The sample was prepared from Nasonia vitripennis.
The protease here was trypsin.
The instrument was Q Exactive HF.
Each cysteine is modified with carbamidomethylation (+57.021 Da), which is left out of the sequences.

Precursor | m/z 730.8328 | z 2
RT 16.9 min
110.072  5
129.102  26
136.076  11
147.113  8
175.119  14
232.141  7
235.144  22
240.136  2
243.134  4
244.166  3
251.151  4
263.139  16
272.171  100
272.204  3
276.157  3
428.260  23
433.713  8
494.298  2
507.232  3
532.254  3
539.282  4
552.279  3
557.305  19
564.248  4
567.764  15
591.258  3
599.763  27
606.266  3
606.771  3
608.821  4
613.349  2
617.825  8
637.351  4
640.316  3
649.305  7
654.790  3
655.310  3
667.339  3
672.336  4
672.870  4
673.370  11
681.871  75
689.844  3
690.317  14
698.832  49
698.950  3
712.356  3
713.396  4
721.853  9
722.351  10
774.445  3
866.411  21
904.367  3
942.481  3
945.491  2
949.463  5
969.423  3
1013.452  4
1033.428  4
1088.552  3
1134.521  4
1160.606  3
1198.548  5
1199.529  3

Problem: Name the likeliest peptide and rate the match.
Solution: YVANM[Oxidation]HGDEPVGR
Match confidence: 99%

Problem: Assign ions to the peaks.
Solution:
698.832  precursor-CH4SO++
599.763  y11++
428.260  y4
235.144  a2
866.411  y8
557.305  y5
263.139  b2
175.119  y1
136.076  imm Y
433.713  y8++
649.305  y12++
232.141  y2
110.072  imm H
1198.548  y11
564.248  y10++
1013.452  y9
672.336  y6
606.771  b11-H2O++ M+1
904.367  b8
606.266  b11-H2O++
507.232  y9++
655.310  y6-NH3
591.258  y11-NH3++